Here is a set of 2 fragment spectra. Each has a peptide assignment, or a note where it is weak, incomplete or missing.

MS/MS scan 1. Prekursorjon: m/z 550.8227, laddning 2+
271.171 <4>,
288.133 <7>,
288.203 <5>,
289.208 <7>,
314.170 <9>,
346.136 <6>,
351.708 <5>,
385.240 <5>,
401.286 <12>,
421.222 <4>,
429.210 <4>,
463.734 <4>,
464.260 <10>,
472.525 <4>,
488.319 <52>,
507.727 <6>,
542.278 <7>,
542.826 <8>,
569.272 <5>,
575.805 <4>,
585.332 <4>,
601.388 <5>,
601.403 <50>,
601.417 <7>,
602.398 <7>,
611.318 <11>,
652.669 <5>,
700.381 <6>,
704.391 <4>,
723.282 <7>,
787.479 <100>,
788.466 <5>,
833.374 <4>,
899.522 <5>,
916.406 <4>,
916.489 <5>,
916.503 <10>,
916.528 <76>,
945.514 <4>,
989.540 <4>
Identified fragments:
288.203 → y2
314.170 → b3
385.240 → y6-H2O^2+
401.286 → y3
429.210 → int(LEW)
488.319 → y4
601.403 → y5
787.479 → y6
916.528 → y7
Plausible peptides: {"ALEWLSLIR": 0.75, "other": 0.25}
Neutral mass: 1099.631 Da

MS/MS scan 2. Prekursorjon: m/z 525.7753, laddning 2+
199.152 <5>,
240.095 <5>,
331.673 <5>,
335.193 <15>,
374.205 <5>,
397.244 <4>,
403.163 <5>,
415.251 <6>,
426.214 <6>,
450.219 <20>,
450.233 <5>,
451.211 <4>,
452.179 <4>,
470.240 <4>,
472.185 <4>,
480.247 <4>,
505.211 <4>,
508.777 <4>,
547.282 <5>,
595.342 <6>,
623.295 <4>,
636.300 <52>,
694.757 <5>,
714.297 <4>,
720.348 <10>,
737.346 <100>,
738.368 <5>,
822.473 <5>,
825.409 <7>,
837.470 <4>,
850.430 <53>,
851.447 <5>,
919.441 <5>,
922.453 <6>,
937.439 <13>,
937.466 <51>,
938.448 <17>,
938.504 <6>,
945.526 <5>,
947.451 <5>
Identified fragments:
335.193 → y3
397.244 → b4-H2O
403.163 → int(TWD)
415.251 → b4
450.219 → y4
636.300 → y5
737.346 → y6
850.430 → y7
919.441 → y8-H2O
937.466 → y8
Plausible peptides: {"ISITWDTSK": 0.75, "other": 0.25}
Neutral mass: 1049.536 Da

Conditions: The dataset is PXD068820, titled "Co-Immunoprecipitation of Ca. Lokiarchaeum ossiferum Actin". The sample analysed here came from Candidatus Lokiarchaeum ossiferum. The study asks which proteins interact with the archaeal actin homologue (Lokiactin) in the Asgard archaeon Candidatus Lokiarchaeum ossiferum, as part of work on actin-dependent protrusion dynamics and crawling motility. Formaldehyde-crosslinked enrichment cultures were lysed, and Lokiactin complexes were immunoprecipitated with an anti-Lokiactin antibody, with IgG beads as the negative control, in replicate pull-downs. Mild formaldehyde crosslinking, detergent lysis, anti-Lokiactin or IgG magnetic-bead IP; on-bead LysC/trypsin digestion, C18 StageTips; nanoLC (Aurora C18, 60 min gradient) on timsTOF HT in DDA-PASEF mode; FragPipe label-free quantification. Sample details: material: formaldehyde-crosslinked cell lysate; treatment: IgG beads (control); extract: immunoprecipitation, on-bead digest. Digested with trypsin. Spectra from timsTOF HT.